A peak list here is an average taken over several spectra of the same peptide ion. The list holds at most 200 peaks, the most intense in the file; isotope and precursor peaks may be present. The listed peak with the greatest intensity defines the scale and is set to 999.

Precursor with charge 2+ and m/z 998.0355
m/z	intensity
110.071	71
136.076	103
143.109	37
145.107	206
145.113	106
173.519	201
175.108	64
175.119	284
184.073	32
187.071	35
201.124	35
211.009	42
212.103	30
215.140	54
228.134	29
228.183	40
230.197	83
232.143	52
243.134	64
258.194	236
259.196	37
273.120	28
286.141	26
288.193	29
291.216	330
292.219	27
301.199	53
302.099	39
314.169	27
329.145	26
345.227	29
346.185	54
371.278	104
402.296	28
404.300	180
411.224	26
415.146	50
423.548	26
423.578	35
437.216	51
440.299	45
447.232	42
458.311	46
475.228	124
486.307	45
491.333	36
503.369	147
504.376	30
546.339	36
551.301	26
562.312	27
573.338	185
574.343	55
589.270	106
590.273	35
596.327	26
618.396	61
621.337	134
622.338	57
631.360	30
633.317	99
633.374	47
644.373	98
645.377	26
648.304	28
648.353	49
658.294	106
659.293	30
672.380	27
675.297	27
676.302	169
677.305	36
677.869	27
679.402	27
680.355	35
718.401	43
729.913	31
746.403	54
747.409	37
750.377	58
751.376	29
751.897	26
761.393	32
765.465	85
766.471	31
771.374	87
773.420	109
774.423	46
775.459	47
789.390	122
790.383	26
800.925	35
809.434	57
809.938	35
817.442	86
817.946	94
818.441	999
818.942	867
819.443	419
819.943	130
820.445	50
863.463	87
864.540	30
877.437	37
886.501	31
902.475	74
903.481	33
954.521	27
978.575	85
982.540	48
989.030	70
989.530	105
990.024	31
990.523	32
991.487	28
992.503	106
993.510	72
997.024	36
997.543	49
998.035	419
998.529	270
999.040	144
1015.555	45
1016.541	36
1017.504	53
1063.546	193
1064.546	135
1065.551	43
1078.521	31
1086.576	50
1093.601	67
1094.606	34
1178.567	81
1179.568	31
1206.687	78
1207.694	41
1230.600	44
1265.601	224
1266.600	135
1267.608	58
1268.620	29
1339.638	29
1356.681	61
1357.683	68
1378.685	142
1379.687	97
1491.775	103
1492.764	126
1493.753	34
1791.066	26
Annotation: 291.22 = y(1) +K(itraq4), 404.30 = y(2) +L, 503.37 = y(3) +V, 618.40 = y(4) +D, 765.47 = y(5) +F, 864.54 = y(6) +V, 978.58 = y(7) +N, 1093.60 = y(8) +D, 1206.69 = y(9) +I, 232.14 = b(1) +(itraq4)-S, 346.19 = b(2) +N, 475.23 = b(3) +E, 589.27 = b(4) +N, 676.30 = b(5) +S, 789.39 = b(6) +I, 902.48 = b(7) +I, 1017.50 = b(8) +D, 1230.60 = b(10) +NV, 658.29 = b(5)-H2O, 771.37 = b(6)-H2O, 447.23 = a(3), 648.30 = a(5), 761.39 = a(6), 989.03 = precursor-H2O^2+, 989.53 = precursor-NH3^2+, 998.04 = precursor^2+, 329.15 = int(DNV), 145.11 = intact tag, 292.22 = y(1) iso1, 504.38 = y(3) iso1, 590.27 = b(4) iso1, 659.29 = b(5)-H2O iso1, 677.31 = b(5) iso1, 766.47 = y(5) iso1, 790.38 = b(6) iso1, 903.48 = b(7) iso1, 990.02 = precursor-NH3^2+ iso1, 990.52 = precursor-NH3^2+ iso2, 998.53 = precursor^2+ iso1, 999.04 = precursor^2+ iso2, 1094.61 = y(8) iso1, 1207.69 = y(9) iso1
Best match: (itraq4)-SNENSIIDNVFDVLK(itraq4) (prob. 99%)
Mods: an iTRAQ 4-plex tag on the N-terminus and an iTRAQ 4-plex tag on K15
Calculated mass: 1994.0564 Da
Share of listed intensity explained: 30%
Backbone bonds with an ion: 14 of 14
Residues the ladder does not order: none

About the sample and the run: Species of origin: Plasmodium falciparum. Peptide fragmentation: HCD.